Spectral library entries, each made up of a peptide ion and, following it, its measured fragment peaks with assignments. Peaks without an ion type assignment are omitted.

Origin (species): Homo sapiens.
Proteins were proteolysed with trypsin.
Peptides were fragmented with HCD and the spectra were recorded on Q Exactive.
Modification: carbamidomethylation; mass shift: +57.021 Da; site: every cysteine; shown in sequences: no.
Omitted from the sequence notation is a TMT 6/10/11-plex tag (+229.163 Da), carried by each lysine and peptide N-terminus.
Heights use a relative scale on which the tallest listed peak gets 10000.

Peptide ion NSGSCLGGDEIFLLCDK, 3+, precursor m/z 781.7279
120.081, 2915 F immonium | 133.043, 548 C(cam) immonium | 173.056, 638 int GD | 230.077, 1230 int GGD | 230.170, 6147 cleaved tag
233.165, 1438 int IF-CO | 245.077, 2231 int DE | 261.160, 1234 int IF | 302.098, 800 int GDE | 326.170, 536 y3 2+
343.161, 945 int LGGD | 344.213, 976 b1 | 359.120, 1372 int GGDE | 376.276, 8525 y1 | 431.245, 727 b2
488.267, 1191 b3 | 491.303, 4116 y2 | 557.289, 668 b4-H2O | 575.298, 1741 b4 | 651.333, 10000 y3
707.335, 1459 a5 | 717.320, 640 b5-H2O | 735.329, 5889 b5 | 764.418, 6011 y4 | 820.418, 1024 a6
848.414, 4465 b6 | 877.502, 2419 y5 | 905.435, 2527 b7 | 962.456, 1857 b8 | 1024.570, 2395 y6
1077.483, 4390 b9 | 1178.531, 1044 a10 | 1206.526, 8013 b10 | 1291.614, 493 a11 | 1319.609, 1532 b11
1466.677, 627 b12
ID confidence: confident, 99%

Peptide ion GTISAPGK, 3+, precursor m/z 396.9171
155.081, 158 int PG | 230.170, 2358 cleaved tag | 259.197, 195 a1 | 265.679, 3252 y3 2+ | 287.192, 789 b1
360.244, 1198 a2 | 370.229, 241 b2-H2O | 376.276, 2341 y1 | 388.239, 4600 b2 | 433.297, 10000 y2
473.329, 1185 a3 | 483.312, 230 b3-H2O | 501.324, 2708 b3 | 530.350, 3274 y3 | 560.361, 1030 a4
570.345, 3894 b4-H2O | 588.356, 3552 b4 | 631.398, 790 a5 | 641.382, 173 b5-H2O | 659.393, 464 b5
ID confidence: confident, 99%

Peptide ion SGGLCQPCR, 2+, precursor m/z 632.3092
133.043, 2320 C(cam) immonium | 158.093, 1835 y1-NH3 | 175.119, 6438 y1 | 228.134, 1151 int GGL | 230.170, 10000 cleaved tag
317.203, 1708 b1 | 318.122, 2512 y2-NH3 | 415.176, 6142 y3-NH3 | 431.244, 2929 b3 | 432.201, 1954 y3
516.333, 2173 a4 | 544.329, 6875 b4 | 623.304, 1916 p-H2O 2+ | 676.366, 2459 a5 | 704.361, 3596 b5
804.422, 2402 a6 | 832.418, 5004 b6 | 947.415, 3915 y8
ID confidence: confident, 98%

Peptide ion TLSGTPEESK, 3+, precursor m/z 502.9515
181.097, 1521 int TP-H2O | 199.108, 5464 int TP | 209.092, 1068 int PE-H2O | 227.102, 4875 int PE | 230.170, 5864 cleaved tag
232.157, 392 y2 2+ | 303.223, 1043 a1 | 331.218, 4243 b1 | 356.144, 1049 int PEE | 376.275, 9204 y1
400.721, 963 y5-H2O 2+ | 409.726, 1270 y5 2+ | 416.307, 970 a2 | 426.292, 497 b2-H2O | 444.302, 3752 b2
463.307, 10000 y2 | 513.323, 1172 b3-H2O | 531.334, 4622 b3 | 560.361, 848 a4 | 570.345, 1575 b4-H2O
574.339, 2080 y3-H2O | 588.355, 8218 b4 | 592.350, 9990 y3 | 661.408, 7158 a5 | 671.392, 3203 b5-H2O
689.403, 6333 b5 | 703.382, 2426 y4-H2O | 721.393, 6655 y4 | 818.444, 1569 y5 | 887.503, 277 a7
915.500, 354 b7
ID confidence: confident, 99%

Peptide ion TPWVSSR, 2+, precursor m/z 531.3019
158.092, 1078 y1-NH3 | 175.119, 2505 y1 | 230.170, 10000 cleaved tag | 245.124, 563 y2-NH3 | 303.223, 1960 a1
331.218, 2849 b1 | 332.157, 472 y3-NH3 | 383.208, 312 int PWV | 448.250, 258 y4 | 522.293, 453 p-H2O 2+
586.354, 623 a3 | 614.350, 1635 b3 | 713.421, 657 b4 | 731.383, 3794 y6 | 800.449, 281 b5
ID confidence: fairly confident, 95%